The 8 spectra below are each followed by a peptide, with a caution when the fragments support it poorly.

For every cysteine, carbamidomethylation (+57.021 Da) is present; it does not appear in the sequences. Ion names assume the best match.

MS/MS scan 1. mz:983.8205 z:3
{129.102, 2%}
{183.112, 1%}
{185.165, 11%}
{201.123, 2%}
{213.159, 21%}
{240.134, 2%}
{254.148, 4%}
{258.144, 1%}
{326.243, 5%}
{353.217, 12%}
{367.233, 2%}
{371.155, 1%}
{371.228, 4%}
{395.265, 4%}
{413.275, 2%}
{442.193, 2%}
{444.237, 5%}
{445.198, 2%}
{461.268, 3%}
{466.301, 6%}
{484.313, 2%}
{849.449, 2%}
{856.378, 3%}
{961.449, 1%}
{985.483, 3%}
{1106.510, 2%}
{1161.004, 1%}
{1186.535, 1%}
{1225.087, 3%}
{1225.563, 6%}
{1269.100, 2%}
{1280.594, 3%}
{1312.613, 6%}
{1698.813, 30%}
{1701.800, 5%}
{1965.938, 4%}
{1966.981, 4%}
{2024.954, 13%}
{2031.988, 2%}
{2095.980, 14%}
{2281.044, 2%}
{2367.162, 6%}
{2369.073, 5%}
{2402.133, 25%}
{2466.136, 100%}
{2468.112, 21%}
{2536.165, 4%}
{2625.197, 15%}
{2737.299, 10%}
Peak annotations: 129.102 is y1-H2O; 183.112 is internal-IS-H2O; 185.165 is a2; 201.123 is internal-IS; 213.159 is b2; 240.134 is internal-EK-H2O; 258.144 is internal-EK; 326.243 is b3; 371.155 is internal-PSAD; 395.265 is b4-H2O; 413.275 is b4; 442.193 is internal-PSADA; 444.237 is y4-NH3; 461.268 is y4; 466.301 is b5-H2O; 484.313 is b5; 849.449 is y7-H2O; 1269.100 is y23++; 1312.613 is y24++; 2024.954 is y17; 2031.988 is y18-CH4SO; 2095.980 is y18; 2369.073 is y21; 2402.133 is y22-CH4SO; 2466.136 is y22; 2737.299 is y25
Putative IDs: {"VIISAPSADAPMFVM(ox)GVNHEKYDNSLK": "70%", "VIISAPSADAPM(ox)FVMGVNHEKYDNSLK": "20%"}
Precursor neutral mass: 2948.440 Da

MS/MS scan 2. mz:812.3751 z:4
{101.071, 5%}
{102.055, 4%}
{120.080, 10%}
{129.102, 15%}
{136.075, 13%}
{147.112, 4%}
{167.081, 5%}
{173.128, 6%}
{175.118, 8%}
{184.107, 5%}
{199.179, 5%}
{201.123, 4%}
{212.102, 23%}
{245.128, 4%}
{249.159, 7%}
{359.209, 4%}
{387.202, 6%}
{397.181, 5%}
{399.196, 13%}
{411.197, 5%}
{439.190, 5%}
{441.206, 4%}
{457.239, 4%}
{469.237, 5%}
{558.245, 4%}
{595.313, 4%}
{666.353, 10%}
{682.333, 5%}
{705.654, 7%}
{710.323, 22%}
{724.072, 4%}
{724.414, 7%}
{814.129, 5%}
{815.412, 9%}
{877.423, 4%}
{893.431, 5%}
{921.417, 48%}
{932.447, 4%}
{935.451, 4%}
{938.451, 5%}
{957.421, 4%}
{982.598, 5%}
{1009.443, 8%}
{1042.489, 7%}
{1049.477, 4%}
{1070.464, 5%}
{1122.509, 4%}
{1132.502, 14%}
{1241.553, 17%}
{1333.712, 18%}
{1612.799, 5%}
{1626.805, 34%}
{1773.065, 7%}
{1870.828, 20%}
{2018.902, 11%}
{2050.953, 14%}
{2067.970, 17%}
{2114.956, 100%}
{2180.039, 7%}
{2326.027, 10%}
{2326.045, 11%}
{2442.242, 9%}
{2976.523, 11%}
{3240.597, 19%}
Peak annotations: 102.055 is a1; 120.080 is immonium F; 136.075 is immonium Y; 175.118 is y1; 184.107 is internal-PN-CO; 212.102 is internal-PN; 245.128 is internal-FP; 558.245 is b9-NH3++; 595.313 is y5; 666.353 is y6; 705.654 is y18+++; 710.323 is b5; 921.417 is b7; 1009.443 is y17++; 1049.477 is y18-NH3++; 1132.502 is b9; 1870.828 is y16; 2050.953 is y18-CH4SO; 2114.956 is y18; 2326.045 is y20
Putative IDs: {"ERYNFPNPNPFVEDDM(ox)DKNEIASVAYR": "90%"}
Precursor neutral mass: 3245.471 Da

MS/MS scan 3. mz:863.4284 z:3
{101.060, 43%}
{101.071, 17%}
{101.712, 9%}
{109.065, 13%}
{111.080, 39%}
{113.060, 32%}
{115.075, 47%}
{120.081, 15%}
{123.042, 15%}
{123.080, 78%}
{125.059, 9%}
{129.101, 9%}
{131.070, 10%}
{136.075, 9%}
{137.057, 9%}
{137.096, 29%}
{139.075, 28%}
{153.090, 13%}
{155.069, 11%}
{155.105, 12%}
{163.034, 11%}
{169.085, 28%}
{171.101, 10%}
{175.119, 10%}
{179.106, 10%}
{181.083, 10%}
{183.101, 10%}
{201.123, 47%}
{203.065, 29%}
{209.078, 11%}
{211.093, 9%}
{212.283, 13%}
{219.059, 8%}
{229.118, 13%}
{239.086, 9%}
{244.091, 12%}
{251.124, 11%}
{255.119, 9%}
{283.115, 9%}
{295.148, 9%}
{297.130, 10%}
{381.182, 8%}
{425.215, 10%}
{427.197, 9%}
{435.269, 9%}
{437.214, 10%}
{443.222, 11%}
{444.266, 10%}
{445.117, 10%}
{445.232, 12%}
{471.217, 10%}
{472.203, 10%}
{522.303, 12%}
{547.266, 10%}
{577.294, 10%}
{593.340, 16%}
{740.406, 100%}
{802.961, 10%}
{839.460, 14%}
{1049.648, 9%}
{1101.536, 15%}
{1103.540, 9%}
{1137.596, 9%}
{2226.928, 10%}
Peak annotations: 101.071 is immonium Q; 120.081 is immonium F; 175.119 is y1; 201.123 is a2; 229.118 is b2; 435.269 is y3; 472.203 is b4; 522.303 is y4; 593.340 is y5; 740.406 is y6; 1101.536 is y9
Putative IDs: {"DIQDLKFGVEQDVDM(ox)VFASFIR": "90%"}
Precursor neutral mass: 2587.263 Da

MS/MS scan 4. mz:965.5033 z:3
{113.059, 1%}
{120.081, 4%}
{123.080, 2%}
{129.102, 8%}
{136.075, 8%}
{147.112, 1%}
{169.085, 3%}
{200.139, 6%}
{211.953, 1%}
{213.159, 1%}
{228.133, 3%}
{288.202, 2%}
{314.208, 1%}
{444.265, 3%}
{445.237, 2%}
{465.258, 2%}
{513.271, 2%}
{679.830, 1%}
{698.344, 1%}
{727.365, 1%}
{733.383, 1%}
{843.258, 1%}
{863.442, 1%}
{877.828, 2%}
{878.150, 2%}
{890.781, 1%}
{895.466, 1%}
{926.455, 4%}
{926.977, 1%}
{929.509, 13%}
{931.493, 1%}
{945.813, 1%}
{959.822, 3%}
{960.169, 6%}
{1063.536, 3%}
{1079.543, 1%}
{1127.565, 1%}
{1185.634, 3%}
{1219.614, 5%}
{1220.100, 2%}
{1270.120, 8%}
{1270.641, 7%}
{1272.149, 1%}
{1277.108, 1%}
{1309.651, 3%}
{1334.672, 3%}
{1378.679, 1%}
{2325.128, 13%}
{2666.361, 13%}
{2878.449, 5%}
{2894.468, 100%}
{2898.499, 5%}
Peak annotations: 129.102 is y1-H2O; 136.075 is immonium Y; 147.112 is y1; 200.139 is a2; 228.133 is b2; 314.208 is y3-NH3; 513.271 is b9-H2O++; 679.830 is b12++; 727.365 is b13-H2O++; 926.455 is y9; 959.822 is parent-NH3+++; 1219.614 is y23++; 1270.120 is y24++; 1309.651 is b25-NH3++; 2325.128 is y22; 2894.468 is parent
Putative IDs: {"NIKTIAECLADELINAAKGSSNSYAIK": "90%"}
Precursor neutral mass: 2893.488 Da

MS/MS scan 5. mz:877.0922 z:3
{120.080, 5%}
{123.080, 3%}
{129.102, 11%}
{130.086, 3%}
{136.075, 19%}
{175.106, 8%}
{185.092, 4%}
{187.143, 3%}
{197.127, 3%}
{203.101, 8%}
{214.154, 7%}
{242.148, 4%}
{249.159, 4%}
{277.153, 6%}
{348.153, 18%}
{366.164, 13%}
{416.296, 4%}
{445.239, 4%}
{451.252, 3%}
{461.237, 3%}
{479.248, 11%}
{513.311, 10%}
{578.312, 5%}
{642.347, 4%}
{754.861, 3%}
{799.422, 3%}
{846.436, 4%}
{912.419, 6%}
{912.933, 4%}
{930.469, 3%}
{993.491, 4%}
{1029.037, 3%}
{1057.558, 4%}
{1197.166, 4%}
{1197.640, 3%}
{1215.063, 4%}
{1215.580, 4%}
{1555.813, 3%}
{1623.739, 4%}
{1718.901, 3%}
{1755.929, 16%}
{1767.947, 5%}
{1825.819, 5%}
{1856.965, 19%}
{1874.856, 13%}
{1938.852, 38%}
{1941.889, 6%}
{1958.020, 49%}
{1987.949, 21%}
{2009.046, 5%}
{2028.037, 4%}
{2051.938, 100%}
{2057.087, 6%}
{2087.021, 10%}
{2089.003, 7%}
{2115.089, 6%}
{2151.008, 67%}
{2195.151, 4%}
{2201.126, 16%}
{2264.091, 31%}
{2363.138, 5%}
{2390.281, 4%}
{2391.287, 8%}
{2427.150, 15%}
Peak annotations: 120.080 is immonium F; 136.075 is immonium Y; 175.106 is a2; 185.092 is b2-H2O; 203.101 is b2; 214.154 is internal-QI-CO; 242.148 is internal-QI; 249.159 is internal-YL-CO; 277.153 is internal-YL; 348.153 is b3-H2O; 366.164 is b3; 451.252 is a4; 461.237 is b4-H2O; 479.248 is b4; 513.311 is y4; 578.312 is b5; 642.347 is y5; 754.861 is y12++; 846.436 is y7; 912.419 is y15++; 1623.739 is y13; 1874.856 is y16-CH4SO; 1938.852 is y16; 1987.949 is y17-CH4SO; 2051.938 is y17; 2087.021 is y18-CH4SO; 2151.008 is y18; 2264.091 is y19; 2427.150 is y20
Putative IDs: {"TTYLVLDEADRMLDM(ox)GFEPQIR": "95%"}
Precursor neutral mass: 2628.255 Da

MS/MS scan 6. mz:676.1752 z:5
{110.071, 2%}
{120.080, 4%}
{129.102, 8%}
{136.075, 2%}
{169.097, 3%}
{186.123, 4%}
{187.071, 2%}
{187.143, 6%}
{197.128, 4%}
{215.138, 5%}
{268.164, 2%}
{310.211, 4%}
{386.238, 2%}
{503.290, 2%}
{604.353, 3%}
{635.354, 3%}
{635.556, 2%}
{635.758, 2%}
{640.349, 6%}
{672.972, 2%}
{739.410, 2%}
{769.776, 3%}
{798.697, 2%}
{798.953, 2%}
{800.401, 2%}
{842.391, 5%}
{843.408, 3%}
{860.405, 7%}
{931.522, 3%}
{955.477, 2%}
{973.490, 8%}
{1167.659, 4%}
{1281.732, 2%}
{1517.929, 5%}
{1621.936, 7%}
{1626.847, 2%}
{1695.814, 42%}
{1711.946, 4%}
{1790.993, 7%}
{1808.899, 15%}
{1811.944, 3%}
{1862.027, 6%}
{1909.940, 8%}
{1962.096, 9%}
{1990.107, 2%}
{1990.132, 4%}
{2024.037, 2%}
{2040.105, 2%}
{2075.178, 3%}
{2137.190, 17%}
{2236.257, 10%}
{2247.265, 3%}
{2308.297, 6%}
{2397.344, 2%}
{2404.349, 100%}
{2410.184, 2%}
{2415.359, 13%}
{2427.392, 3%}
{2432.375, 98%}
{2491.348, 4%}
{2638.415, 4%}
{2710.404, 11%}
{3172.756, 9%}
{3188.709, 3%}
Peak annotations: 110.071 is immonium H; 120.080 is immonium F; 187.071 is b2; 268.164 is internal-PAV; 503.290 is y4; 640.349 is y5; 739.410 is y6; 769.776 is y20+++; 842.391 is b9-H2O; 860.405 is b9; 931.522 is y16++; 955.477 is b10-H2O; 973.490 is b10; 1790.993 is y15; 1862.027 is y16; 1990.132 is y17; 2137.190 is y18; 2236.257 is y19; 2404.349 is y21; 2491.348 is b24; 2638.415 is b25; 3172.756 is y29-H2O
Putative IDs: {"GESSGKNVTLPAVFKAPIRPDIVNFVHTNLR": "90%"}
Precursor neutral mass: 3375.840 Da

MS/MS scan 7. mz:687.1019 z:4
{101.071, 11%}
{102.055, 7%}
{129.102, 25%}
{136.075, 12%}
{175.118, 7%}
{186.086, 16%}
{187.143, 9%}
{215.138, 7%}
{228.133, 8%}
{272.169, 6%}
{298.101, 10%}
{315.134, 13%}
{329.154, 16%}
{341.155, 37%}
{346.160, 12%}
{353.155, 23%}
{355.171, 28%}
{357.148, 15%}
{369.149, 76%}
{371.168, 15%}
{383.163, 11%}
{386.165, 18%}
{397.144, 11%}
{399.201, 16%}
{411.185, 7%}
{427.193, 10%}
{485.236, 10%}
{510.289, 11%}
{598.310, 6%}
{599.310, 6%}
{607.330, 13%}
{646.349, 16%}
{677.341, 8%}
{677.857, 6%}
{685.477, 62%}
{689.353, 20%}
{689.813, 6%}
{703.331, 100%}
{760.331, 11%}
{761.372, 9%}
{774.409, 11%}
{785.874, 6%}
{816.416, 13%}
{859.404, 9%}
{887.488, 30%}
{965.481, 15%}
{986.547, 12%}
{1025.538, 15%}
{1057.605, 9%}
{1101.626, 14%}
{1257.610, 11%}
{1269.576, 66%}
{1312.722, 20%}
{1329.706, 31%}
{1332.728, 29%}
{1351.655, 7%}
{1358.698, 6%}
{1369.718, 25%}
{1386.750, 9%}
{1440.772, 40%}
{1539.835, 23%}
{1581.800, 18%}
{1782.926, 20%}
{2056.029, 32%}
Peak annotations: 101.071 is immonium Q; 102.055 is immonium E; 175.118 is y1; 228.133 is internal-VAG; 607.330 is b11++; 703.331 is y6; 816.416 is y7; 965.481 is b18++; 1312.722 is b12; 1440.772 is b13; 1539.835 is b14; 1782.926 is b17
Putative IDs: {"IKEIRESTGAQVQVAGDM(ox)LPNSTER": "90%"}
Precursor neutral mass: 2744.378 Da

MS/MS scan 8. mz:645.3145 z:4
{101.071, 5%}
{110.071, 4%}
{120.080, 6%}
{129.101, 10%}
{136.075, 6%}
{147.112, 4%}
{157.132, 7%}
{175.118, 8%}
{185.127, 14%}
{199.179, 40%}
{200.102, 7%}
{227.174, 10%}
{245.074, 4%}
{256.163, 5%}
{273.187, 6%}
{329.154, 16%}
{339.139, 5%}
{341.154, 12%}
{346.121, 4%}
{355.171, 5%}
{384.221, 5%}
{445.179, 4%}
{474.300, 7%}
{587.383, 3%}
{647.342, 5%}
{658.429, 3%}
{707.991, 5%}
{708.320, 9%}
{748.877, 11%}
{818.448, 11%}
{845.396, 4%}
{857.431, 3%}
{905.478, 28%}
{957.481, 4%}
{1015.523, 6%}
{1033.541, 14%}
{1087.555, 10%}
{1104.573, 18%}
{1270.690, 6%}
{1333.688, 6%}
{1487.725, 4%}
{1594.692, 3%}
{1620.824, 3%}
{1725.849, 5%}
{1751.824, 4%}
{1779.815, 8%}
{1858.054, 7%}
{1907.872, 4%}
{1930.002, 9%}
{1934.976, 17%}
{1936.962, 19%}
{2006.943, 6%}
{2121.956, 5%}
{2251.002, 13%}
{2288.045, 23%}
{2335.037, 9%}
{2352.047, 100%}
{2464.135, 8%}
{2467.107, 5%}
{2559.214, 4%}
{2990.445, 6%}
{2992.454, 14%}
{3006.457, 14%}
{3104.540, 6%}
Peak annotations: 101.071 is immonium Q; 110.071 is immonium H; 120.080 is immonium F; 175.118 is y1; 199.179 is a2; 227.174 is b2; 346.121 is internal-TED; 707.991 is y18+++; 708.320 is y6; 845.396 is y7; 1594.692 is y13; 1779.815 is y15; 1907.872 is y16; 2006.943 is y17; 2121.956 is y18; 2251.002 is y19; 2288.045 is y20-CH4SO; 2335.037 is y20-NH3; 2352.047 is y20
Putative IDs: {"LITEDVQGKNCLTNFHGM(ox)DLTR": "90%"}
Precursor neutral mass: 2577.229 Da

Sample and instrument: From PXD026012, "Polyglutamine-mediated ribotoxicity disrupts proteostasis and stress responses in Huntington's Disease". Species listed for the study: Homo sapiens and Mus musculus. Polysome or detergent-resistant aggregate proteins precipitated with methanol-chloroform, reduced, alkylated and trypsin digested in urea. Peptides were separated by nanoLC on a C18 EASY-Spray column and analysed by data-dependent MS/MS on a Q Exactive Plus or Orbitrap Elite. Proteins were subjected to digestion with trypsin. The peak lists were processed by MaxQuant, which moves fragments of known charge to their 1+ m/z.